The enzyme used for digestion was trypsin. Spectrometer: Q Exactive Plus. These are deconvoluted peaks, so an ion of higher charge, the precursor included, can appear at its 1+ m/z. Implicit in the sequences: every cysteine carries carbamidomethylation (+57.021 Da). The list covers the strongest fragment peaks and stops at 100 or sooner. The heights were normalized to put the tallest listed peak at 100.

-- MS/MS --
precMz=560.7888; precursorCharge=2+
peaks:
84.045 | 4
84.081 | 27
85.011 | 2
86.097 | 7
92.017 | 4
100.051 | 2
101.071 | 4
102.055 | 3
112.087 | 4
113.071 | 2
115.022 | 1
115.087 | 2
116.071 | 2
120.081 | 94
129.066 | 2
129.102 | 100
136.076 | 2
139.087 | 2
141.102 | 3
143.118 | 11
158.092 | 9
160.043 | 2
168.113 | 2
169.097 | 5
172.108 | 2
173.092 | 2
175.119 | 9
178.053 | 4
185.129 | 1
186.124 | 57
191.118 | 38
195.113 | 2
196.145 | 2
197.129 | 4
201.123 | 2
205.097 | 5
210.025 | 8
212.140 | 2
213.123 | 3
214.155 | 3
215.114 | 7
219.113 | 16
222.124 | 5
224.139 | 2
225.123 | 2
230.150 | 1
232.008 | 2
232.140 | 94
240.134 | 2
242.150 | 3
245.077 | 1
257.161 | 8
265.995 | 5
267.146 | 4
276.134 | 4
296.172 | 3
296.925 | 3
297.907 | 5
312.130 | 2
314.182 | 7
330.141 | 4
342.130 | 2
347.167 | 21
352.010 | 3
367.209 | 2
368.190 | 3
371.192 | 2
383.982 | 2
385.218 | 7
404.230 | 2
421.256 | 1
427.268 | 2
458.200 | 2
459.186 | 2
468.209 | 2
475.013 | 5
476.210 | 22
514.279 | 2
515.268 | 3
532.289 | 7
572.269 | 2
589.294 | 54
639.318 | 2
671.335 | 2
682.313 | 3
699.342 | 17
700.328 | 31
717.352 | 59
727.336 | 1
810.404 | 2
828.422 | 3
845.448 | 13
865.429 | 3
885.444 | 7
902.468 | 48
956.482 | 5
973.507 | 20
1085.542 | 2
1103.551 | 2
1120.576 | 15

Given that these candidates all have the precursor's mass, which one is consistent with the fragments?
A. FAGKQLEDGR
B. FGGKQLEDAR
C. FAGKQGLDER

Candidate A, FAGKQLEDGR.

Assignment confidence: 99%
Fragment assignments:
232.14 y2
120.08 imm F
717.35 y6
186.12 internal GK
589.29 y5
902.47 y8
191.12 a2
700.33 y6-NH3
84.08 imm K-NH3
476.21 y4
347.17 y3
973.51 y9
699.34 y6-H2O
219.11 b2
1120.58 precursor
845.45 y7
175.12 y1
158.09 y1-NH3
257.16 internal KQ
532.29 b5
885.44 y8-NH3
385.22 internal AGKQ
314.18 b6-H2O^2
86.10 imm L/I
215.11 y2-NH3
956.48 y9-NH3
101.07 imm Q
84.05 imm E-H2O
112.09 imm R-NH3
330.14 y3-NH3
276.13 b3
214.16 internal QL-CO
242.15 internal QL
828.42 y7-NH3
102.06 imm E
572.27 y5-NH3
514.28 b5-H2O
404.23 b4
458.20 y4-H2O
371.19 internal QLE
129.07 internal AG
459.19 y4-NH3
427.27 internal GKQL
245.08 internal ED